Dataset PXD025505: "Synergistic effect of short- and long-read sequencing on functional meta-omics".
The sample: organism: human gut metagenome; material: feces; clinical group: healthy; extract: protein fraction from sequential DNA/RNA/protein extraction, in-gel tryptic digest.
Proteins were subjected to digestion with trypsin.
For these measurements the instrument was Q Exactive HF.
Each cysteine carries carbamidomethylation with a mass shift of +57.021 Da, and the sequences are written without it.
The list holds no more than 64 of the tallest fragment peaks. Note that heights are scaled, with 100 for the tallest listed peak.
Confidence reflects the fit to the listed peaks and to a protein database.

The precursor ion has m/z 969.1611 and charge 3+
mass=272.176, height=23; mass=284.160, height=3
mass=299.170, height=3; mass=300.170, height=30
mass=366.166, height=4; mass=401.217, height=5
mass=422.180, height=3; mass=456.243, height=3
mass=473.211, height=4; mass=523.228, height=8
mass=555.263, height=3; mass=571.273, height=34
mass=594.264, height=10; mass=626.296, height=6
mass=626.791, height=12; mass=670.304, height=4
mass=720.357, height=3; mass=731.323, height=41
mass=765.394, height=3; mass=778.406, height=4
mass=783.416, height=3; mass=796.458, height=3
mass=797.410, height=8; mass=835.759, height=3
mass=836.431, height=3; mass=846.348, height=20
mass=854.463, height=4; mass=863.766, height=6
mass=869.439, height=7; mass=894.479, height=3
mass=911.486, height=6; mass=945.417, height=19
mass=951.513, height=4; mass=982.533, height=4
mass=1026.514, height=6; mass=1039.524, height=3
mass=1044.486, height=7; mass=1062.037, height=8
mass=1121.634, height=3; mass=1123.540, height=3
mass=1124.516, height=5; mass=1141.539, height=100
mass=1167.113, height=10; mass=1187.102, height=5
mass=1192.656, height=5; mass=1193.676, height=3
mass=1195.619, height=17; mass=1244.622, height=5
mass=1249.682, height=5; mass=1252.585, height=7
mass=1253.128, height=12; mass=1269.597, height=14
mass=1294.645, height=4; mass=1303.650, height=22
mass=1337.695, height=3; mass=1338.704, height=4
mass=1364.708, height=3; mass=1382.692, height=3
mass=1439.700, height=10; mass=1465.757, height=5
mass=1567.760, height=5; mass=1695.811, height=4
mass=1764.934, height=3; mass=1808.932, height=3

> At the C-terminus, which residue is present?
Arginine (R)

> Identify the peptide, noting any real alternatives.
LWTN(+0.98)GPIADKLQQGLQPVVDHATCSR - 99%

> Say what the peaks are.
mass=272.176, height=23 [a2]; mass=284.160, height=3 [?]
mass=299.170, height=3 [QGL internal]; mass=300.170, height=30 [b2]
mass=366.166, height=4 [y6(2+)]; mass=401.217, height=5 [b3]
mass=422.180, height=3 [y3]; mass=456.243, height=3 [?]
mass=473.211, height=4 [y8(2+)]; mass=523.228, height=8 [y4]
mass=555.263, height=3 [?]; mass=571.273, height=34 [y10(2+)]
mass=594.264, height=10 [y5]; mass=626.296, height=6 [y11-18(2+)]
mass=626.791, height=12 [y11-17(2+)]; mass=670.304, height=4 [?]
mass=720.357, height=3 [y13(2+)]; mass=731.323, height=41 [y6]
mass=765.394, height=3 [b7-18]; mass=778.406, height=4 [?]
mass=783.416, height=3 [?]; mass=796.458, height=3 [?]
mass=797.410, height=8 [?]; mass=835.759, height=3 [y23(3+)]
mass=836.431, height=3 [b8-18]; mass=846.348, height=20 [y7]
mass=854.463, height=4 [?]; mass=863.766, height=6 [?]
mass=869.439, height=7 [y24(3+)]; mass=894.479, height=3 [?]
mass=911.486, height=6 [?]; mass=945.417, height=19 [y8]
mass=951.513, height=4 [?]; mass=982.533, height=4 [?]
mass=1026.514, height=6 [y18(2+)]; mass=1039.524, height=3 [?]
mass=1044.486, height=7 [y9]; mass=1062.037, height=8 [y19(2+)]
mass=1121.634, height=3 [?]; mass=1123.540, height=3 [y10-18]
mass=1124.516, height=5 [y10-17]; mass=1141.539, height=100 [y10]
mass=1167.113, height=10 [y21(2+)]; mass=1187.102, height=5 [y22-17(2+)]
mass=1192.656, height=5 [?]; mass=1193.676, height=3 [?]
mass=1195.619, height=17 [y22(2+)]; mass=1244.622, height=5 [y23-17(2+)]
mass=1249.682, height=5 [?]; mass=1252.585, height=7 [?]
mass=1253.128, height=12 [y23(2+)]; mass=1269.597, height=14 [y11]
mass=1294.645, height=4 [y24-18(2+)]; mass=1303.650, height=22 [y24(2+)]
mass=1337.695, height=3 [?]; mass=1338.704, height=4 [b12]
mass=1364.708, height=3 [?]; mass=1382.692, height=3 [y12]
mass=1439.700, height=10 [y13]; mass=1465.757, height=5 [?]
mass=1567.760, height=5 [y14]; mass=1695.811, height=4 [y15]
mass=1764.934, height=3 [b16]; mass=1808.932, height=3 [?]